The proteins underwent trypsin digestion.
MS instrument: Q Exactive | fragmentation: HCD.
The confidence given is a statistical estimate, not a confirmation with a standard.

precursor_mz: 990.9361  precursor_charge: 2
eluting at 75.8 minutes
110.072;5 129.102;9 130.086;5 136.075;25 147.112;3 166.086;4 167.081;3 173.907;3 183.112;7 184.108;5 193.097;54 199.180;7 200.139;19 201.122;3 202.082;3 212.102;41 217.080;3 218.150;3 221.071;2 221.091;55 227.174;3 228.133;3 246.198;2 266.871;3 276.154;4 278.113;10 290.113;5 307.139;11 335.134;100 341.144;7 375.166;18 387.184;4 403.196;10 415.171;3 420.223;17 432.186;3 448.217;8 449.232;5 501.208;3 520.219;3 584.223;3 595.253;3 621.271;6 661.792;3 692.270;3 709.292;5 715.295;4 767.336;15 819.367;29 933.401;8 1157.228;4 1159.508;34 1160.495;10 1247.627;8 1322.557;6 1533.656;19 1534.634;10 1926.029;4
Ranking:
1. GYNIPNYPENPTTDEEK | 0.90
Modifications: none
Precursor mass error: -8.7 ppm
Share of listed intensity explained: 80%
Bonds covered: 11 of 16
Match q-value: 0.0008
Peak labels: 129.10 y1-H2O | 130.09 y1-NH3 | 136.08 immonium Y | 147.11 y1 | 184.11 PN-CO internal | 193.10 a2 | 200.14 NI-CO internal | 212.10 PN internal | 217.08 TD internal | 221.09 b2 | 228.13 NI internal | 276.15 y2 | 278.11 YN internal | 307.14 a3 | 335.13 b3 | 341.14 PEN internal | 375.17 PNY internal | 387.18 y3-H2O | 420.22 a4 | 448.22 b4 | 520.22 y4 | 621.27 y5 | 661.79 y11^2 | 767.34 y13^2 | 819.37 y7 | 933.40 y8 | 1159.51 y10 | 1322.56 y11 | 1533.66 y13